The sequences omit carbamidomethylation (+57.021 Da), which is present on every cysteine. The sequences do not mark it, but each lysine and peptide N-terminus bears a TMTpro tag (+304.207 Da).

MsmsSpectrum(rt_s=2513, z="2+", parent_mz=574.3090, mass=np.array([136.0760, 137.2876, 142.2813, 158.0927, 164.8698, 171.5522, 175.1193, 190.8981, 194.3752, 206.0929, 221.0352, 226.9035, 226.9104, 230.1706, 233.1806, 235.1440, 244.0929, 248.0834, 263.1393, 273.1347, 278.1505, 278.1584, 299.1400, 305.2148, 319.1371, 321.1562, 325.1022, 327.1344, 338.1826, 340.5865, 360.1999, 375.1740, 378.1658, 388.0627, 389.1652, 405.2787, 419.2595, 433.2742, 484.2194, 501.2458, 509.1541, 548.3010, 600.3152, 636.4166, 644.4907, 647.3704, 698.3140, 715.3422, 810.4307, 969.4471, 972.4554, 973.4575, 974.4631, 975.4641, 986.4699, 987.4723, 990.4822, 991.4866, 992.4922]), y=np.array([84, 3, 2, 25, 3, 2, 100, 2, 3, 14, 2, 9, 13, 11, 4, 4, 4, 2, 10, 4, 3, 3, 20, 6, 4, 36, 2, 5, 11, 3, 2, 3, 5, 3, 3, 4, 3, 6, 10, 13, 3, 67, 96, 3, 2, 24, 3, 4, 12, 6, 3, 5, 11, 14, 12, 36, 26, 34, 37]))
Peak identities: 136.0760 is Imm-Y, 158.0927 is y1-17, 175.1193 is y1, 235.1440 is VY-28 internal, 263.1393 is VY internal, 299.1400 is YY-28 internal, 305.2148 is whole tag, 321.1562 is y2-17, 327.1344 is YY internal, 338.1826 is y2, 378.1658 is DVY internal, 405.2787 is a2, 433.2742 is b2, 484.2194 is y3-17, 501.2458 is y3, 548.3010 is b3, 600.3152 is y4, 647.3704 is b4, 698.3140 is y5-17, 715.3422 is y5, 810.4307 is b5
Proposed sequence: AGDVYYR
ID confidence: 90%
Calculated monoisotopic mass: 1146.5994 Da
Precursor mass error: +3.5 ppm
Share of listed intensity explained: 65%
Cleavages seen: 5 of 6
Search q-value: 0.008
Protein: Sushi, nidogen and EGF-like domain-containing protein 1 (Sned1, Q5ZQU0)
Protein positions: 113-119
Protein's organism: Rattus norvegicus
Order taken from the database: A1-G2

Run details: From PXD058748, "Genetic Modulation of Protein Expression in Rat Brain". The analysed material came from Rattus norvegicus. Conditions of this sample: material: whole brain. Digestion enzyme: trypsin. The mass spectrometer used was Orbitrap Fusion, with HCD as the fragmentation method.